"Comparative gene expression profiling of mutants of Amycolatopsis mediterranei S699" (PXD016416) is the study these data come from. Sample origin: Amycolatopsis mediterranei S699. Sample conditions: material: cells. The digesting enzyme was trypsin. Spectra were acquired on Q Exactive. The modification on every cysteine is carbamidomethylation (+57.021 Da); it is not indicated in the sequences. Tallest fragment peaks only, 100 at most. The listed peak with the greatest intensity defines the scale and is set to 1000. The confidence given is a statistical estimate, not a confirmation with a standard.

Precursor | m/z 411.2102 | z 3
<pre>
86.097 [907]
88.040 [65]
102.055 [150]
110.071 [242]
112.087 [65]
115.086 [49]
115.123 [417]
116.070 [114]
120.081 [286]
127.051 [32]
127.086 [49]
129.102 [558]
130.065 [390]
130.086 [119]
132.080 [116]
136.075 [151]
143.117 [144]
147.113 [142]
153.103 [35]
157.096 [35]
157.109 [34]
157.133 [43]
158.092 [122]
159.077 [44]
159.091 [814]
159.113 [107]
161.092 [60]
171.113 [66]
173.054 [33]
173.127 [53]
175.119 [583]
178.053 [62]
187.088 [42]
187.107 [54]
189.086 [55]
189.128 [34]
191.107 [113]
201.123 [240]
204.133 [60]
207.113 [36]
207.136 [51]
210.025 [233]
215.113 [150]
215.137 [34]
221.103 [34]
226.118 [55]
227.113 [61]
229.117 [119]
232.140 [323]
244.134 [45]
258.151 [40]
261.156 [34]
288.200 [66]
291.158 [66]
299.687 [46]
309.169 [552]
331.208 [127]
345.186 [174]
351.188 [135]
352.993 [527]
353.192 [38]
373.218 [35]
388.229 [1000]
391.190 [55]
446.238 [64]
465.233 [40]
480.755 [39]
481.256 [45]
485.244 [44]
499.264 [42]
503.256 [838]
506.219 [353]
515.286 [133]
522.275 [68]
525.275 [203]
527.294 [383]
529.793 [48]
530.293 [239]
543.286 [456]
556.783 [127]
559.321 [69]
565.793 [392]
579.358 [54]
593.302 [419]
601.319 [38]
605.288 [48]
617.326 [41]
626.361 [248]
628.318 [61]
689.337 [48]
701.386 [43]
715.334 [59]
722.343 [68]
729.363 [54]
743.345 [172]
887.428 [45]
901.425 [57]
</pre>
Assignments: 88.040 -> immonium D, 112.087 -> immonium R-NH3, 157.109 -> y(1)-H2O, 158.092 -> y(1)-NH3, 159.091 -> immonium W, 161.092 -> a(2), 175.119 -> y(1), 189.086 -> b(2), 215.113 -> y(2)-NH3, 232.140 -> y(2), 331.208 -> y(3), 345.186 -> b(3), 388.229 -> y(4), 485.244 -> y(5)-H2O, 503.256 -> y(5), 522.275 -> y(9)++, 525.275 -> b(5)-H2O, 543.286 -> b(5), 556.783 -> y(10)-H2O++, 565.793 -> y(10)++, 689.337 -> y(6), 729.363 -> b(6), 887.428 -> y(8), 901.425 -> b(8)
Candidate: TSRPTWDGVGR
Certainty: 0.99
Chemical formula: C52H82N18O17 | Intensity explained: 37% | Neutral mass: 1230.609 Da
Probably co-isolated: GVRVDVVDTDR/3 at m/z 410.89, with 157.096 -> b(2), 391.190 -> y(3), 506.219 -> y(4), 527.294 -> b(5), 605.288 -> y(5), 626.361 -> b(6)